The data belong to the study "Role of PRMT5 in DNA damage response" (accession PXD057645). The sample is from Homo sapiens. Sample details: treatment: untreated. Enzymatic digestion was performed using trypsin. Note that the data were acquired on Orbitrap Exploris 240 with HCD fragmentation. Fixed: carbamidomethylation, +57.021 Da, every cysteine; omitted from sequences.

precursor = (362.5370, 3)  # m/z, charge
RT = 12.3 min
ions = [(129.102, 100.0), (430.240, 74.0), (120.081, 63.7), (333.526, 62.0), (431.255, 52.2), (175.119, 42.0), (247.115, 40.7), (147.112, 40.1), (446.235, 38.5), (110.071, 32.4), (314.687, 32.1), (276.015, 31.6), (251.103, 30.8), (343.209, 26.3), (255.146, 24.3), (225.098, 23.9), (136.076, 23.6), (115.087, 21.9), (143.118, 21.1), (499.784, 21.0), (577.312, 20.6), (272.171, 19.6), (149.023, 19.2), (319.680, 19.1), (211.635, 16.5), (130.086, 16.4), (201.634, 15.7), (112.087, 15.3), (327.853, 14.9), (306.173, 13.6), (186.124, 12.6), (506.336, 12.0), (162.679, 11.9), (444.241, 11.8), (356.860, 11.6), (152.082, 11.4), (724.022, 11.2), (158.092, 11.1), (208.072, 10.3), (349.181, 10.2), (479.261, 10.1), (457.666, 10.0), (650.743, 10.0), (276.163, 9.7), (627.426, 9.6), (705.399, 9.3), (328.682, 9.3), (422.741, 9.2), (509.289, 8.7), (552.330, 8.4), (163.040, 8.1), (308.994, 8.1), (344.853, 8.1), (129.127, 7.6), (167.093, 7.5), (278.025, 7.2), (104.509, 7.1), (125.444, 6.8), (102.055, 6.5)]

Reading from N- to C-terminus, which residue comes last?
R, arginine.

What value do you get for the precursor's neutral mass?
The m/z less the proton mass (1.00728), all multiplied by 3, is 1084.589 Da.

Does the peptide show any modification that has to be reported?
None.

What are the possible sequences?
* SHRKFSAPR (99%)

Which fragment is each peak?
- 175.119: y1
- 272.171: y2
- 343.209: y3
- 430.240: y4
- 577.312: y5
- 705.399: y6
- 431.255: y7++
- 499.784: y8++
- 333.526: y8+++
- 225.098: b2
- 509.289: b4
- 255.146: b4++
- 328.682: b5++
- 158.092: y1-NH3
- 422.741: y7-NH3++
- 319.680: b5-H2O++
- 356.860: precursor-NH3+++
- 110.071: imm. H
- 112.087: imm. R-NH3
- 120.081: imm. F